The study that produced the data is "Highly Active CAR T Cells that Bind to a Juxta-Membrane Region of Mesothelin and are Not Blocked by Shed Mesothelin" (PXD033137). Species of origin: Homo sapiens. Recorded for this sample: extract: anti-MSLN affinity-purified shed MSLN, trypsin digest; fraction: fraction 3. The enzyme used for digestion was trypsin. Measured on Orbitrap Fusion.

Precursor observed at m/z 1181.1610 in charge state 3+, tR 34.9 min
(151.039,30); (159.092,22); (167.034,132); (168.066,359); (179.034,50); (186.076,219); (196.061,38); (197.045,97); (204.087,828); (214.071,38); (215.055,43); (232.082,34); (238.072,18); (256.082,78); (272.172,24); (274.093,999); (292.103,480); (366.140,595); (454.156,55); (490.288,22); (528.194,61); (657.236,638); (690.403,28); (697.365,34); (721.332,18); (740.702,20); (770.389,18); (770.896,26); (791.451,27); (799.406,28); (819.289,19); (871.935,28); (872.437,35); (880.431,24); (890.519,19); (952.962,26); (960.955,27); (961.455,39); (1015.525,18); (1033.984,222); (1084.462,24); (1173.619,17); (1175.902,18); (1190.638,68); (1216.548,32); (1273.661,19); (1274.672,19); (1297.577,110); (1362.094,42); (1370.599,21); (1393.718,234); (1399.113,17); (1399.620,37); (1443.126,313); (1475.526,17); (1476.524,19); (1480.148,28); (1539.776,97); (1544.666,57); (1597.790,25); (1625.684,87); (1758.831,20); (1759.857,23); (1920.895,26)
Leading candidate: WN(+2350.83)VTSLETLK [0.90]
Molecular formula: C144H233N19O82
Calculated monoisotopic mass: 3540.4646 Da
Share of listed intensity explained: 72%
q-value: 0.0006
Protein's organism: Homo sapiens
Peaks accounted for: {"159.092": "immonium W", "168.066": "HexNAc-2H2O", "186.076": "HexNAc-H2O", "204.087": "HexNAc", "274.093": "NeuAc-H2O", "292.103": "NeuAc", "366.140": "HexHexNAc", "490.288": "y4", "528.194": "Hex2HexNAc", "657.236": "HexHexNAcNeuAc", "690.403": "y6", "697.365": "Y1 2+", "770.389": "Y1+Fuc 2+", "770.896": "Y1+Fuc 2+ isotope", "791.451": "y7", "871.935": "Y2+Fuc 2+", "872.437": "Y2+Fuc 2+ isotope", "890.519": "y8", "960.955": "Y4 2+", "961.455": "Y4 2+ isotope", "1190.638": "Y0", "1393.718": "Y1", "1539.776": "Y1+Fuc", "1758.831": "Y3", "1920.895": "Y4"}